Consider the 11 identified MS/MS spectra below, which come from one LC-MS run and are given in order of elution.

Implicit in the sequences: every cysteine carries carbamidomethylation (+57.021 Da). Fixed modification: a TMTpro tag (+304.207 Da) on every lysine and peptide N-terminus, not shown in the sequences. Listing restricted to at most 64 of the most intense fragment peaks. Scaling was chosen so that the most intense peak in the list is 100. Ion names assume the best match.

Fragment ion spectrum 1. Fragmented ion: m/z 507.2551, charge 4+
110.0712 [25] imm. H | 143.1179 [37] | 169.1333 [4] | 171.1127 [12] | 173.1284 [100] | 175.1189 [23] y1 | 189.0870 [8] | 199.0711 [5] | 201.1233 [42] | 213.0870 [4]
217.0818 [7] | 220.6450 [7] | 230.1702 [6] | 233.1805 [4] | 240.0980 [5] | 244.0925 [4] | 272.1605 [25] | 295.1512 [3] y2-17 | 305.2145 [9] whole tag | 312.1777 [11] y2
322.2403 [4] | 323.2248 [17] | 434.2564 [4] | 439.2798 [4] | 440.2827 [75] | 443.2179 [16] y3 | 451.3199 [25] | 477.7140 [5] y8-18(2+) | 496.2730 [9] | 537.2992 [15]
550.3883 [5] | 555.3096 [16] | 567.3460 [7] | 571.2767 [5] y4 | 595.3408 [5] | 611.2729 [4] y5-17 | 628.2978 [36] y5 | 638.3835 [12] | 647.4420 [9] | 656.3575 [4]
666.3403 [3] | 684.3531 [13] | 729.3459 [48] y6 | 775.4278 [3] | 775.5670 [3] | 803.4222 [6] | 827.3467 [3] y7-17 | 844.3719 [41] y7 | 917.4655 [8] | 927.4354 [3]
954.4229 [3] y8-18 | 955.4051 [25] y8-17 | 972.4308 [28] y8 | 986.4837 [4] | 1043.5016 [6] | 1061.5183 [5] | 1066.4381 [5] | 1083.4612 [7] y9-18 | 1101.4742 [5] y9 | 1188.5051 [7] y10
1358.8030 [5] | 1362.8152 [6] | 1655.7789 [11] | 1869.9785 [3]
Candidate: TVAVYSEQDTGQMHR [very high]
Mods: only the fixed ones
Matched intensity: 35%
Bonds covered: 10 of 14
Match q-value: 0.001
Protein's organism: Rattus norvegicus

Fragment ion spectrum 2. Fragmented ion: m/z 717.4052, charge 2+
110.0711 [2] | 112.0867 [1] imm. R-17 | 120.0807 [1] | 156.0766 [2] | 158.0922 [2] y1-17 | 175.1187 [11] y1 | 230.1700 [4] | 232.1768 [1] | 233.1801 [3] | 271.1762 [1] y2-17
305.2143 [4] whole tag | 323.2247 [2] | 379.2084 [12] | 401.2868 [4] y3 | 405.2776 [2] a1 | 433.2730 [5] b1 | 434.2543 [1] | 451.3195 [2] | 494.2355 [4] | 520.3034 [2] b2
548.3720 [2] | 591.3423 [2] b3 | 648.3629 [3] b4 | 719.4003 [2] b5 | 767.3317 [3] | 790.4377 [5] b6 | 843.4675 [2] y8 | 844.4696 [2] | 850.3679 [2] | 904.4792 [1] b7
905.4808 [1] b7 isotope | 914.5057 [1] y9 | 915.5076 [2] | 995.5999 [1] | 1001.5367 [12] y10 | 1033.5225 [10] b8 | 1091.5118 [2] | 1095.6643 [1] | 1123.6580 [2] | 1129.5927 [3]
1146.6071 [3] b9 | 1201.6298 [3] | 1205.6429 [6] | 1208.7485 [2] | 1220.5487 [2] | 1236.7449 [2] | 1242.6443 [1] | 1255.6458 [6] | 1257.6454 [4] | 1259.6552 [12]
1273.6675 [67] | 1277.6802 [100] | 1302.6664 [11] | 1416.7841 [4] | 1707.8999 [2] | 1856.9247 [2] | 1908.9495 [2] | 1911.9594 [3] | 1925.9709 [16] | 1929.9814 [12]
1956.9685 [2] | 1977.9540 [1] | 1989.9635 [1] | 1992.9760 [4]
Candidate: QSAGAANELLR [very high]
Mods: only the fixed ones
Matched intensity: 19%
Bonds covered: 10 of 10
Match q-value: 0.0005
Probably co-isolated: EKEQLM[+15.9949]ASDDFGR, charge 3, m/z 717.37; its peaks: y3 379.2084, y4 494.2355, y7 767.3317, b3 995.5999, b4 1123.6580, b5 1236.7449

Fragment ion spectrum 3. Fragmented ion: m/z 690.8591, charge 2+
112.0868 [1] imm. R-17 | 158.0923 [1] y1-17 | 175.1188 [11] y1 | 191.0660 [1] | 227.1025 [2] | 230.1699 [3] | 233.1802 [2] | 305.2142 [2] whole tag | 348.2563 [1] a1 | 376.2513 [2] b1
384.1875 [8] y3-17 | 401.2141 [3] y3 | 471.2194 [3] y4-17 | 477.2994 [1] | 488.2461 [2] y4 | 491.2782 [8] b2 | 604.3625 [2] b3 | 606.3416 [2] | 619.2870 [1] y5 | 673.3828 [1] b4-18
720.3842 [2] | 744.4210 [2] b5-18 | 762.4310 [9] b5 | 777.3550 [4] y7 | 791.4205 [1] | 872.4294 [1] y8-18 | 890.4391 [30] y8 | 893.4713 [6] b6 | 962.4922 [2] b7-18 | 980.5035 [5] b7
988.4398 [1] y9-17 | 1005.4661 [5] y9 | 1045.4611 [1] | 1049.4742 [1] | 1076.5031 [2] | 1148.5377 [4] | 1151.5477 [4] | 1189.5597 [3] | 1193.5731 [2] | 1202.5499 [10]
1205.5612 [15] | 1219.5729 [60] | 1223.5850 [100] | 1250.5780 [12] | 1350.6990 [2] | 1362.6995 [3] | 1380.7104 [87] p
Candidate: ADLSAMSPER [very high]
Mods: only the fixed ones
Matched intensity: 46%
Bonds covered: 7 of 9
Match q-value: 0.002
Protein's organism: Rattus norvegicus

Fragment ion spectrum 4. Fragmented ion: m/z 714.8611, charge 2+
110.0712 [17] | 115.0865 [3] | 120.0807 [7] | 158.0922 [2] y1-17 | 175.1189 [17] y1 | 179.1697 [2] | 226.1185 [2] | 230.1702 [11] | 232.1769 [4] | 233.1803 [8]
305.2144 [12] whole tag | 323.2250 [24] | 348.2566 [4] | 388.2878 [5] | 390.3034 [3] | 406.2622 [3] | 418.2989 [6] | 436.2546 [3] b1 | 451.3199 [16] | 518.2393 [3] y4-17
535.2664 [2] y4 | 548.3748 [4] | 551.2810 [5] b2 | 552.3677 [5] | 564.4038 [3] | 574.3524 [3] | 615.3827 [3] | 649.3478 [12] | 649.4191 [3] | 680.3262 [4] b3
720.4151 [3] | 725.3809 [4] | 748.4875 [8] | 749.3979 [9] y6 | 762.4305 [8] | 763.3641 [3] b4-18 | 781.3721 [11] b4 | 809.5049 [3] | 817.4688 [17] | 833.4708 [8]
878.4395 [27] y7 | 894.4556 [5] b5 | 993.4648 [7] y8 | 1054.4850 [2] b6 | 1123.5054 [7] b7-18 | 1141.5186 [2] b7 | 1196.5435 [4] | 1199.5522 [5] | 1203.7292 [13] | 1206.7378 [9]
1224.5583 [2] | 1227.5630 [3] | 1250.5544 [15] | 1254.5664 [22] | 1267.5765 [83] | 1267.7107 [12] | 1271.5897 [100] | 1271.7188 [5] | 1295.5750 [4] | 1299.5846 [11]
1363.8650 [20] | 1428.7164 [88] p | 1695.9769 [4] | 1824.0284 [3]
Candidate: MDETICSIR [very high]
Mods: only the fixed ones
Matched intensity: 29%
Bonds covered: 8 of 8
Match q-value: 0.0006

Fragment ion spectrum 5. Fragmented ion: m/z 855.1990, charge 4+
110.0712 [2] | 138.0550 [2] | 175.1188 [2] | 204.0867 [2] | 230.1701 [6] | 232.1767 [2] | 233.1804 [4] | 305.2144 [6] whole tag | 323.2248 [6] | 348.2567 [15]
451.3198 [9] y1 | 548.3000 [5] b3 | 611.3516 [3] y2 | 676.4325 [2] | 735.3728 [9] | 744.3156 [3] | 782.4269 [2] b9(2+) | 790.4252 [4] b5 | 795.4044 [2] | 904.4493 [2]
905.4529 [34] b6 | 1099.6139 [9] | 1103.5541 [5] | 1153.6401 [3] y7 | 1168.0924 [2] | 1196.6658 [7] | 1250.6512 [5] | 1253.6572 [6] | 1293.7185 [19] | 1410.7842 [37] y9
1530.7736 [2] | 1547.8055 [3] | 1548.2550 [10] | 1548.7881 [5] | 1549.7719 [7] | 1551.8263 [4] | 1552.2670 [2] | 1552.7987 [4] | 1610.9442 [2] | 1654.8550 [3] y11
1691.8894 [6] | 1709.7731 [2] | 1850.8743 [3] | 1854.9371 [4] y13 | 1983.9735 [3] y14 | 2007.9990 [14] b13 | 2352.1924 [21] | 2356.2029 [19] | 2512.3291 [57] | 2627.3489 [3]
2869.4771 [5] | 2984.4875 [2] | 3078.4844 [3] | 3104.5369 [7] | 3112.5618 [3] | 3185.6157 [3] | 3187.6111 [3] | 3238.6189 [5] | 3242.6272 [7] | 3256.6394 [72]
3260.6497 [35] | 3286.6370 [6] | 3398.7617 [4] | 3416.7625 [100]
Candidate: GADLEDPKEAEEDTRPFNALCK [high]
Mods: only the fixed ones
Matched intensity: 20%
Bonds covered: 10 of 21
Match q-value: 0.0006

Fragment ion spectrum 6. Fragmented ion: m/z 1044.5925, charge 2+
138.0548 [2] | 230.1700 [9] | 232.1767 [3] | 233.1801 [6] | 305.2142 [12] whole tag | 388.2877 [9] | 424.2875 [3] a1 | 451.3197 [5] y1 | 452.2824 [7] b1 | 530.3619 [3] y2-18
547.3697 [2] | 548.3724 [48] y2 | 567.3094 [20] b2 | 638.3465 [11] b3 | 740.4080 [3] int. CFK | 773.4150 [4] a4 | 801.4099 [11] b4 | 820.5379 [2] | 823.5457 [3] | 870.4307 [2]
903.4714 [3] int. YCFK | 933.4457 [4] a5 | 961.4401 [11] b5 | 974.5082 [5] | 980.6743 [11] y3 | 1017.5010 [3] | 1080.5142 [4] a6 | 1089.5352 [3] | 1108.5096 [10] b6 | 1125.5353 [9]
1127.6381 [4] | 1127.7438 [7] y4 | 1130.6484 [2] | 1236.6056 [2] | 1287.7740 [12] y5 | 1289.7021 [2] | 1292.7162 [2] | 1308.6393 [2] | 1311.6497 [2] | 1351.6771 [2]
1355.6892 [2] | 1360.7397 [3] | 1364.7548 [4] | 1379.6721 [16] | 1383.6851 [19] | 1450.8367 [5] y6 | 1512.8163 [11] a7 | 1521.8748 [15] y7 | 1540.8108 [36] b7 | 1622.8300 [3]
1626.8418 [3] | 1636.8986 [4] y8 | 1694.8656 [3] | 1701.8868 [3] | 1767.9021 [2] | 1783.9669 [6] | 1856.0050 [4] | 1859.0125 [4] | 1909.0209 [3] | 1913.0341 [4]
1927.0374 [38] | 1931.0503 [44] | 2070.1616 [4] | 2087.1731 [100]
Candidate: FDAYCFKPK [very high]
Mods: only the fixed ones
Matched intensity: 43%
Bonds covered: 8 of 8
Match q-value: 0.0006
Protein's organism: Rattus norvegicus

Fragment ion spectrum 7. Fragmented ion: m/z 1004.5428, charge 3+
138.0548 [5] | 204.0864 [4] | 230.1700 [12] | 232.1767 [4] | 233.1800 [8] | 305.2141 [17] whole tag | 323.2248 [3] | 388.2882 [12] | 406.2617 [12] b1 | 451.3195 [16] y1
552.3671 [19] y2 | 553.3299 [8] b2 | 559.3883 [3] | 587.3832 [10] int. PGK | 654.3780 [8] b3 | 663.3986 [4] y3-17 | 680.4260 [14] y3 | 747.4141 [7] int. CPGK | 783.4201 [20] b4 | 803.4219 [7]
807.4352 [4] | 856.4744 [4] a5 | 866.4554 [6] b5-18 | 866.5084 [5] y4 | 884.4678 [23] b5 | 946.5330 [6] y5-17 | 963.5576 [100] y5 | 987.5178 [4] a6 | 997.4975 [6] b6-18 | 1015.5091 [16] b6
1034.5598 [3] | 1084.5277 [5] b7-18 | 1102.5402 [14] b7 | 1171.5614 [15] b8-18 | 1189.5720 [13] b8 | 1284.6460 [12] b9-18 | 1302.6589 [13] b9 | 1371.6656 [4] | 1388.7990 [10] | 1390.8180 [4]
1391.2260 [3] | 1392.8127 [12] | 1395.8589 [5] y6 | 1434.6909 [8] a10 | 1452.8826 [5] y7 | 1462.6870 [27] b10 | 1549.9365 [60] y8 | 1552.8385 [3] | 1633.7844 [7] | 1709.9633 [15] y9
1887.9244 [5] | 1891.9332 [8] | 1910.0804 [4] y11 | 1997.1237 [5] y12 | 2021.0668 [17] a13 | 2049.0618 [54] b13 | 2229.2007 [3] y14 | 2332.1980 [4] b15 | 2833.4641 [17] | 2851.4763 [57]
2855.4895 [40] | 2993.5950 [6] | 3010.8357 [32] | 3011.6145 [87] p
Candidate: TFTETMSSLCPGKPWQTK [very high]
Mods: only the fixed ones
Matched intensity: 71%
Bonds covered: 17 of 17
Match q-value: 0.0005
Protein's organism: Rattus norvegicus

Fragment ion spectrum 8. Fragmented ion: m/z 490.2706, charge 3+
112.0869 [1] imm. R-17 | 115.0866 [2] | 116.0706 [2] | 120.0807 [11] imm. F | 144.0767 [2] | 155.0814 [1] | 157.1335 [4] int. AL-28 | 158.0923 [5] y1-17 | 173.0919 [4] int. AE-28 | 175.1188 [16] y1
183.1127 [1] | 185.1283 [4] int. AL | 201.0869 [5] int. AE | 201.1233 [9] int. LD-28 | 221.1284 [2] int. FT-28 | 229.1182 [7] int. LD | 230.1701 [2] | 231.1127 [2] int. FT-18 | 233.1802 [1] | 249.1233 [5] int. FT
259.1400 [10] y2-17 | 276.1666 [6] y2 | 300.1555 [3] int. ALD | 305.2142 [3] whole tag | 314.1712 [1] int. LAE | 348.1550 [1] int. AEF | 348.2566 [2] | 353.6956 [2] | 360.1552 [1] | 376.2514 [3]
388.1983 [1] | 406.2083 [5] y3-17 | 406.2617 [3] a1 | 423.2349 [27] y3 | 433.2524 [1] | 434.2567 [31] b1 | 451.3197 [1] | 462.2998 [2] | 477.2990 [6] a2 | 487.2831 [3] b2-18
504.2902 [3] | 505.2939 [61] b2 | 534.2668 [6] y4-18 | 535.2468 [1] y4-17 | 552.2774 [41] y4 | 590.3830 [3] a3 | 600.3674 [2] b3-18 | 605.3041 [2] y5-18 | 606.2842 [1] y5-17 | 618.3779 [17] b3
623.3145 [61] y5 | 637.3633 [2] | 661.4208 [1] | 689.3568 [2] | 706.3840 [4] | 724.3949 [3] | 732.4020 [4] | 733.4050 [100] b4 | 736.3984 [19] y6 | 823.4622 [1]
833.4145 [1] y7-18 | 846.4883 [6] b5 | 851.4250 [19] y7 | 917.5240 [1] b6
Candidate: EALDLAEFTR [very high]
Mods: only the fixed ones
Matched intensity: 92%
Bonds covered: 9 of 9
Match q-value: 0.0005

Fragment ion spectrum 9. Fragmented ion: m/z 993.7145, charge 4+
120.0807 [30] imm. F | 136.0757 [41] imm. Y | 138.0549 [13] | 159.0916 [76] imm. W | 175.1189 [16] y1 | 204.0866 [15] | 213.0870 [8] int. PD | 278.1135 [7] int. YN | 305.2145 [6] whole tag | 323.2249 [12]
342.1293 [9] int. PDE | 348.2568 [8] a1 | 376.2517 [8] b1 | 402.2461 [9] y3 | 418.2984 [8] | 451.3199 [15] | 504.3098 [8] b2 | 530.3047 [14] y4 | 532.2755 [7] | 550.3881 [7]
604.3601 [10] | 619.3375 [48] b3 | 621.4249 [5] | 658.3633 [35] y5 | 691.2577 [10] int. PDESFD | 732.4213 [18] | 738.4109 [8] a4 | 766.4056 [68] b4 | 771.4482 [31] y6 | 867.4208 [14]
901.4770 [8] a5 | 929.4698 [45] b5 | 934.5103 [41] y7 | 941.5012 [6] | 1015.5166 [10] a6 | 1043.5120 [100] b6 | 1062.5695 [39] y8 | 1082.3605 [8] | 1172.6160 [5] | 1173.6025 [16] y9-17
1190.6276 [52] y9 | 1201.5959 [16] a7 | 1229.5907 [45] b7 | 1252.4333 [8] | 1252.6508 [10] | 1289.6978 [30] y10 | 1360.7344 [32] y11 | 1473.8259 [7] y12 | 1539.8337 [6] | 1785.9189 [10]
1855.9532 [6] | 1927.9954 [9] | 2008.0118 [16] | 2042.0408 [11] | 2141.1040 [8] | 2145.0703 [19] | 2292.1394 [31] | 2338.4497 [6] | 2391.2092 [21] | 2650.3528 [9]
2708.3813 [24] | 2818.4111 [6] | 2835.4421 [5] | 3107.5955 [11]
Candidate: AQDFYNWPDESFDEM[+15.9949]DSTLAVQQYIQQNIR [very high]
Mods: oxidation on M15
Matched intensity: 71%
Bonds covered: 18 of 29
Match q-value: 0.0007
Protein's organism: Rattus norvegicus

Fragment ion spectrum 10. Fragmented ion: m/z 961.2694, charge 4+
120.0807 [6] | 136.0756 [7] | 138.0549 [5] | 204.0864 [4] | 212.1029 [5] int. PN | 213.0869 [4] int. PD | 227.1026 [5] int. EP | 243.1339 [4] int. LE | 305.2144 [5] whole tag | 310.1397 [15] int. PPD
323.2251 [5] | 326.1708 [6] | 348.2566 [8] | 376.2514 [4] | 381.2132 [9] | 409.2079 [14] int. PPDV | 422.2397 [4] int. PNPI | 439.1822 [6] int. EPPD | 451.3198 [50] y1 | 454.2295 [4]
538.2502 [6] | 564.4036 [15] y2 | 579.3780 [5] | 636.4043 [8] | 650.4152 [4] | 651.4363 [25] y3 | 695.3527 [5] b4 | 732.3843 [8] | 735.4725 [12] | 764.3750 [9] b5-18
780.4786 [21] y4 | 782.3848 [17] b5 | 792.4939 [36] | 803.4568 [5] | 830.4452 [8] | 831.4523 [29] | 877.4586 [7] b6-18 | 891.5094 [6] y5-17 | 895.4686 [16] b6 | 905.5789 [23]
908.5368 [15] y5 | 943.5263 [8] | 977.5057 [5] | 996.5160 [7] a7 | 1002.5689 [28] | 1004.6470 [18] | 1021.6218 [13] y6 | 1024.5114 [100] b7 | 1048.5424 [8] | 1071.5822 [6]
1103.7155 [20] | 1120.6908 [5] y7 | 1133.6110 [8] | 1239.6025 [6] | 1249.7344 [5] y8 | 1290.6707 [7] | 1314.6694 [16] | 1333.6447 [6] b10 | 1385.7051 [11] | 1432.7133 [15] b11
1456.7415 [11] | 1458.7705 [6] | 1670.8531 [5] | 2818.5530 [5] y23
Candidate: SESSSLEPPDVPNPILQNEAALEVLQESIK [high]
Mods: only the fixed ones
Matched intensity: 52%
Bonds covered: 14 of 29
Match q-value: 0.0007
Protein's organism: Rattus norvegicus

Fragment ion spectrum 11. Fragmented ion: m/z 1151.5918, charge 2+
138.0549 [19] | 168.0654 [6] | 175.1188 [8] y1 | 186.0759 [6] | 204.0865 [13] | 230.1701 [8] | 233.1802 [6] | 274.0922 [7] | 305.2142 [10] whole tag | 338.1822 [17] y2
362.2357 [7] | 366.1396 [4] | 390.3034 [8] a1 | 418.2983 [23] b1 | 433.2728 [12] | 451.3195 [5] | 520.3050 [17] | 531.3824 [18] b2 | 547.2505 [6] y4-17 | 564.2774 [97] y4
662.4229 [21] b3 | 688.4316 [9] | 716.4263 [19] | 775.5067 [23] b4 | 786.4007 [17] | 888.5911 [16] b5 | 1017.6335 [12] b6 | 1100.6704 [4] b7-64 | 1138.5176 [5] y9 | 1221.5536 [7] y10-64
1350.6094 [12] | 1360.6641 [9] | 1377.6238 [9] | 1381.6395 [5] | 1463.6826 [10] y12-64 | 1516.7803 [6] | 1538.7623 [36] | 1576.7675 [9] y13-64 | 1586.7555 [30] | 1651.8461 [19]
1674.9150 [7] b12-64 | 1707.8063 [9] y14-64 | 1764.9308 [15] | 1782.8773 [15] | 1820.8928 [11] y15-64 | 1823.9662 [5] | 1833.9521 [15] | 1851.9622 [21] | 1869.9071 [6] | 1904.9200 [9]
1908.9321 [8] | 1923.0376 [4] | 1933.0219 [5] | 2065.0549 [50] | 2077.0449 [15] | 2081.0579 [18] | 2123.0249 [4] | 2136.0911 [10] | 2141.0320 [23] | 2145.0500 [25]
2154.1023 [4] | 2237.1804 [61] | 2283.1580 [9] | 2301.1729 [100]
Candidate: LLMLIEM[+15.9949]SLQMDPEYR [high]
Mods: oxidation on M7
Matched intensity: 31%
Bonds covered: 10 of 15
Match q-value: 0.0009
Protein's organism: Rattus norvegicus

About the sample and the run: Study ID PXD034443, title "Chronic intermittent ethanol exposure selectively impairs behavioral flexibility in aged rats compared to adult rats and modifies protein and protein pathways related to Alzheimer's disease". Sample organism: Rattus norvegicus. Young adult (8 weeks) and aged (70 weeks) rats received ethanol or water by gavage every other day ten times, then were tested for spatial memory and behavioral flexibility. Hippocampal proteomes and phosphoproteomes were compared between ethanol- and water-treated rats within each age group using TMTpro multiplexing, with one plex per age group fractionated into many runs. Sample details: material: hippocampus; time: aged (70 weeks old at start); tmt mix: ethanol gavage and water gavage rats; fraction: 19. Digestion was done with trypsin. Instrument | Q Exactive HF.